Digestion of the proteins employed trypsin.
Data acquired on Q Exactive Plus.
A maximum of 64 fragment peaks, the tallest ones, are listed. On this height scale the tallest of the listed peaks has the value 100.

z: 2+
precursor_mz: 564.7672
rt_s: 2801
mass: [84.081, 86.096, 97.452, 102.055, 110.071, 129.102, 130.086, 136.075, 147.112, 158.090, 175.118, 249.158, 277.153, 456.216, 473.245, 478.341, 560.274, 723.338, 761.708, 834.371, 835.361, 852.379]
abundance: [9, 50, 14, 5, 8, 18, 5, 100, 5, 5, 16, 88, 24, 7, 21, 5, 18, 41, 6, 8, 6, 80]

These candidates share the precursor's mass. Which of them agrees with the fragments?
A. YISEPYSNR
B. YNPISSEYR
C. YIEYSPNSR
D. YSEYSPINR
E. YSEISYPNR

Choice C, YIEYSPNSR.

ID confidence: 98%
Fragment assignments: 86.10 [immonium L/I]; 102.06 [immonium E]; 136.08 [immonium Y]; 158.09 [y1-NH3]; 175.12 [y1]; 249.16 [a2]; 277.15 [b2]; 456.22 [y4-NH3]; 473.25 [y4]; 560.27 [y5]; 723.34 [y6]; 834.37 [y7-H2O]; 835.36 [y7-NH3]; 852.38 [y7]